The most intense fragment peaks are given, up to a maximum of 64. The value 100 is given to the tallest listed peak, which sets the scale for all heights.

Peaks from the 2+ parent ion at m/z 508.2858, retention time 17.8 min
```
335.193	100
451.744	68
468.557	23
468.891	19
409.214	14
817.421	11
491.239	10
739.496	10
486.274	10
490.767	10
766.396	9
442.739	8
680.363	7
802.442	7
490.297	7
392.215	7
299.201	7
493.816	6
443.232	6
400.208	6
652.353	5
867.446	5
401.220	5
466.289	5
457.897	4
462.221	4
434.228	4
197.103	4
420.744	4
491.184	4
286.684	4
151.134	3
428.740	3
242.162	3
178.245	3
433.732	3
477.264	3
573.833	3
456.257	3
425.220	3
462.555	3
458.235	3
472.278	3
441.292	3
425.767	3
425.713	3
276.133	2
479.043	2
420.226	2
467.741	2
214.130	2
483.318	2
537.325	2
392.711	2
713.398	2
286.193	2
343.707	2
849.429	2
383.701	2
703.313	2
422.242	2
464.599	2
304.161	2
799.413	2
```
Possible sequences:
  GRLRADNTL - very high, 99%
Modifications: none
Molecular formula: C41H74N16O14
Error: +0.0 ppm
Intensity explained: 37%
Backbone bonds with an ion: 6 of 8
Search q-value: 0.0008
Measured neutral mass: 1014.557 Da
Order not fixed by the main ion series: G1-R2, L3-R4
Peak labels: 462.221: y4 | 802.442: y7 | 214.130: b2 | 483.318: b4 | 242.162: b4^2+ | 335.193: b6^2+ | 392.215: b7^2+ | 442.739: b8^2+ | 197.103: b2-17 | 466.289: b4-17 | 537.325: b5-17 | 652.353: b6-17 | 766.396: b7-17 | 383.701: b7-17^2+ | 867.446: b8-17 | 433.732: b8-18^2+ | 434.228: b8-17^2+ | 456.257: internal-LRAD

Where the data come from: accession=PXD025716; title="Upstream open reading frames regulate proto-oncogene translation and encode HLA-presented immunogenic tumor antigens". organism=Homo sapiens. Sample details: material: CD34-enriched hematopoietic progenitor cells from mobilized blood; clinical group: benign (no hematological malignancy); extract: HLA class I peptides (W6/32 immunoaffinity); method: nano-LC-MS/MS, Orbitrap Fusion Lumos, CID, positive. No protease step here; the peptides were measured undigested. The technique used to fragment the peptides was CID.